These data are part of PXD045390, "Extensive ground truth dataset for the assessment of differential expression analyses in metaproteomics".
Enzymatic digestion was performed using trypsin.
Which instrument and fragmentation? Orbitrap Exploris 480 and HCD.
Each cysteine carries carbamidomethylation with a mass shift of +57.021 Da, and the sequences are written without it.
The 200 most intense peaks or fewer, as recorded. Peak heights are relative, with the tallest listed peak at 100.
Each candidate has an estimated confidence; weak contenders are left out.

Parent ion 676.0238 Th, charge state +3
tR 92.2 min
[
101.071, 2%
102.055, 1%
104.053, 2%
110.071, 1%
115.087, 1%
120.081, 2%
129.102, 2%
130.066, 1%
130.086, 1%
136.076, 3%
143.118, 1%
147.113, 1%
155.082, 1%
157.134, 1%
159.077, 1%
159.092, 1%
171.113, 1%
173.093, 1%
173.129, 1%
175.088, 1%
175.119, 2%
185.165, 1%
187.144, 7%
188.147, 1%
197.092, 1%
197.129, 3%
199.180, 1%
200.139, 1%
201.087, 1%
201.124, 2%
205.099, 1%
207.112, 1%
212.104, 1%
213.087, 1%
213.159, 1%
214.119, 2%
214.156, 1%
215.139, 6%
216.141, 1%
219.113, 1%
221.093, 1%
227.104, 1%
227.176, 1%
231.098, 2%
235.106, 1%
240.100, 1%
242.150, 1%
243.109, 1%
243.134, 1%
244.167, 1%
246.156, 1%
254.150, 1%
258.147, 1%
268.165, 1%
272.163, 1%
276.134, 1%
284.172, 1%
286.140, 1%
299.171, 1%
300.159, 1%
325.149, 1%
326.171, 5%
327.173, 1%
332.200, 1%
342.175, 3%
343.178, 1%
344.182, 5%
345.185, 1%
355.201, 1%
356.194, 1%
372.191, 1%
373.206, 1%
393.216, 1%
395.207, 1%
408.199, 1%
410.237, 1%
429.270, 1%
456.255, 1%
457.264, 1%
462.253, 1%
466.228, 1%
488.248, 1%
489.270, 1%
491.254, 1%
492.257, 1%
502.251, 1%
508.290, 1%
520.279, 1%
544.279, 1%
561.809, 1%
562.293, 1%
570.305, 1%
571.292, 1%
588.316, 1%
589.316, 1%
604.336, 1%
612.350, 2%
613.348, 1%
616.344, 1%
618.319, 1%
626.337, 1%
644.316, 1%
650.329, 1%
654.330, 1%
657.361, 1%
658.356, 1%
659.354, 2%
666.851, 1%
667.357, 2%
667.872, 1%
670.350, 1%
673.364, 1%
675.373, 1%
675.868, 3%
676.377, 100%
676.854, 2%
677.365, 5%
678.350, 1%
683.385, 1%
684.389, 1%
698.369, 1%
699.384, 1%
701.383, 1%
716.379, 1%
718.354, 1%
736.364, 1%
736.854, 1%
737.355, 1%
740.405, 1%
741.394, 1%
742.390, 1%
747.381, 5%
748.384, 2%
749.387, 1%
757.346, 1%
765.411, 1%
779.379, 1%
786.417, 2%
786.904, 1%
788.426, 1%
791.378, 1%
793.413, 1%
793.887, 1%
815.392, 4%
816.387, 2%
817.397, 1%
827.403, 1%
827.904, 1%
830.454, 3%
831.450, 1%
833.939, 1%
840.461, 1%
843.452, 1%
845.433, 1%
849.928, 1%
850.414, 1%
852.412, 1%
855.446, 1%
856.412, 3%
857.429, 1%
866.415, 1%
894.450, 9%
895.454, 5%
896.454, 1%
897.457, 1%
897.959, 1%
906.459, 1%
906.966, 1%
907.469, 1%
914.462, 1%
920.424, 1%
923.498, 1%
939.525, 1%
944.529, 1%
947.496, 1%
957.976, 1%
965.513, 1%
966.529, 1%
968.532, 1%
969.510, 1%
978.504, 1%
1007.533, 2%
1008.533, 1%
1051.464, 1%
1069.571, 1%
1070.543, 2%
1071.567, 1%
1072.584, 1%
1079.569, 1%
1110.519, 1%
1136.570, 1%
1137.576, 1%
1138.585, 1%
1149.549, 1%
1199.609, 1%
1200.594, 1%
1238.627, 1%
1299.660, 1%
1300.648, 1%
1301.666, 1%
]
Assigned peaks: 147.11 y1 | 284.17 y2 | 456.26 y4 | 571.29 y5 | 286.14 y5^2+ | 670.35 y6 | 741.39 y7 | 856.41 y8 | 969.51 y9 | 1070.54 y10 | 1199.61 y11 | 1300.65 y12 | 562.29 y16^3+ | 906.97 y17^2+ | 214.12 b2 | 342.18 b3 | 129.10 y1-18 | 130.09 y1-17 | 698.37 y13-18^2+ | 833.94 y16-18^2+ | 197.09 b2-17 | 325.15 b3-17 | 101.07 immonium Q | 102.06 immonium E | 110.07 immonium H | 343.18 b3 isotope | 907.47 y17^2+ isotope
Match: VNQIGTLTETLDAVN(deam)TAHK
Reliability: medium